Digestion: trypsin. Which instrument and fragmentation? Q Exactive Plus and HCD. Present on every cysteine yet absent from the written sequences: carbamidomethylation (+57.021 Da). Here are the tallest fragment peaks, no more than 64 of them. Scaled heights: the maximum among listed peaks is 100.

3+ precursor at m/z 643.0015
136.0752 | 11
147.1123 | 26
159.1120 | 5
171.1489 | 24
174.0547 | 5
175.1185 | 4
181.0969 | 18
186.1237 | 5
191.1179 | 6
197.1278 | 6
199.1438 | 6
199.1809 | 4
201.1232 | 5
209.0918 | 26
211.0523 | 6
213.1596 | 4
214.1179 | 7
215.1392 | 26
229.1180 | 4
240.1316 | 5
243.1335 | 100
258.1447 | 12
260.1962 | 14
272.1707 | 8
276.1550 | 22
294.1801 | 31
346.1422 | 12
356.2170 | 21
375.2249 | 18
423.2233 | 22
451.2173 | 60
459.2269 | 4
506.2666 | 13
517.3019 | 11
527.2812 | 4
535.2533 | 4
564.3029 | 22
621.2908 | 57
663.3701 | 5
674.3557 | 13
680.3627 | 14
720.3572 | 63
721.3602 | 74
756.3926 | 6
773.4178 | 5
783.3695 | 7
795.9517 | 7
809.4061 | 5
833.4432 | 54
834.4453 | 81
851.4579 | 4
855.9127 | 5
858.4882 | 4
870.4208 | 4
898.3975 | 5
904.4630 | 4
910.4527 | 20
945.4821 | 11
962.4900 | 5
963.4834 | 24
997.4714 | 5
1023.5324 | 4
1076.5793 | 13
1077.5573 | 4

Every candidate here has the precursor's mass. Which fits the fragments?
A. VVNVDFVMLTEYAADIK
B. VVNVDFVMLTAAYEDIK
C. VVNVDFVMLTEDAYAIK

The answer is VVNVDFVMLTEYAADIK, option A. Matched fragment ions of the b and y series: 13 for A, 11 for B and 11 for C.

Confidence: 0.99
Assignments: 147.1123 (y1) | 171.1489 (a2) | 910.4527 (y8) | 375.2249 (y3) | 260.1962 (y2) | 680.3627 (y6) | 674.3557 (b6) | 136.0752 (immonium Y) | 517.3019 (y5) | 199.1438 (b2) | 756.3926 (b7-NH3) | 809.4061 (y7) | 773.4178 (b7) | 855.9127 (y15-H2O++) | 1023.5324 (y9) | 527.2812 (b5) | 904.4630 (b8)